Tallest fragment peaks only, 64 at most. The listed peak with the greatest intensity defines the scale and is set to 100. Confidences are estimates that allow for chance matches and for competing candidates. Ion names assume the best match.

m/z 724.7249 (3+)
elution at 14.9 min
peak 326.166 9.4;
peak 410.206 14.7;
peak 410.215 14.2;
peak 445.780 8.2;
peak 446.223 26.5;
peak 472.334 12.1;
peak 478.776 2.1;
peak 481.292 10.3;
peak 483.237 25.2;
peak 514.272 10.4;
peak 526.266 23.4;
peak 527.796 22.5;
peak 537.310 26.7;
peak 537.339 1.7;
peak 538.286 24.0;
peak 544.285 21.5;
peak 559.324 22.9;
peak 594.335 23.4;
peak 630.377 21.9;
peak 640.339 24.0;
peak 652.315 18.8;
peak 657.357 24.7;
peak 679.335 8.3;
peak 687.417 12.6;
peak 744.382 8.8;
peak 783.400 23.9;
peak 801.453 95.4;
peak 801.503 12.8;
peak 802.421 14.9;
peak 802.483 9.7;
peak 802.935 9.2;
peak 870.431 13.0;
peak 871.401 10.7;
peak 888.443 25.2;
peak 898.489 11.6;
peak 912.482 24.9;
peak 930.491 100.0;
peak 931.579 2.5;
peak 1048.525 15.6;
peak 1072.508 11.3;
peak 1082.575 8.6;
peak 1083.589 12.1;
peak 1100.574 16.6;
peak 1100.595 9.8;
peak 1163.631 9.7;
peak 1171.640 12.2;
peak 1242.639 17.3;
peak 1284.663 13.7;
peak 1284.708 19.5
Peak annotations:
  930.491 y9
  801.453 y8
  888.443 b10
  912.482 y9-H2O
  657.357 b7
  783.400 b9-H2O
  526.266 b6-H2O
  1284.708 y13
  1242.639 b14
  870.431 b10-H2O
  687.417 y6
  1171.640 y12
  1083.589 y11-NH3
  1100.595 y11
  744.382 b8
  1082.575 y11-H2O
What it could be:
#1 [Carbamidomethyl]-AGSATVLSGSIAGLEGGSQLALR: 0.30
#2 something else: 0.70

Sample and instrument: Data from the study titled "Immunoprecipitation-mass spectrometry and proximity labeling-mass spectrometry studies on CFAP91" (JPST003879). Organism of origin: Mus musculus. The sample: method: nanoLC-MS/MS, timsTOF Pro. Cleaved with trypsin.